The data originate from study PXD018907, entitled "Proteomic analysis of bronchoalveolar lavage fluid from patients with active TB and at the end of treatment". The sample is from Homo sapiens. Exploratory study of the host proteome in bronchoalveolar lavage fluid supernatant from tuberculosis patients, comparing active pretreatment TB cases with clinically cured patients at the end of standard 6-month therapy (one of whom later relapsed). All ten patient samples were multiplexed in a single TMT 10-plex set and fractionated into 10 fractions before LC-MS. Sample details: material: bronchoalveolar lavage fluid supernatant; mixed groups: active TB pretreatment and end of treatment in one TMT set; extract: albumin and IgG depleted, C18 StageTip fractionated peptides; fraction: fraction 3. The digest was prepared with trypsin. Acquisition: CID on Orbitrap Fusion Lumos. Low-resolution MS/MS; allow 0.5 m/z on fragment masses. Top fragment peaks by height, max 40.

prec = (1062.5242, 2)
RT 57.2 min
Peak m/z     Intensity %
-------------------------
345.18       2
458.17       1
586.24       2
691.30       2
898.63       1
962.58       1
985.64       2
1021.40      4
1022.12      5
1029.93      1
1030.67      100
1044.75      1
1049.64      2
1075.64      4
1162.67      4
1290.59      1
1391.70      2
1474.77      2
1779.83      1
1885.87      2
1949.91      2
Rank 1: [+229.1629]-DIQM[+15.9949]TQSPSSLSASVGDR (strong, 90%)
Formula: C83[13C]4H147N24[15N]O34S | Precursor error: -1.4 ppm | Intensity explained: 13% | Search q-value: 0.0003 | Order not shown by the fragments: Q3-Q6, P8-L11, S12-D17
Explained peaks: y11 (1075.64); a7 (1021.40); y12 (1162.67); b17 (1949.91); y7 (691.30); b1 (345.18); b2 (458.17)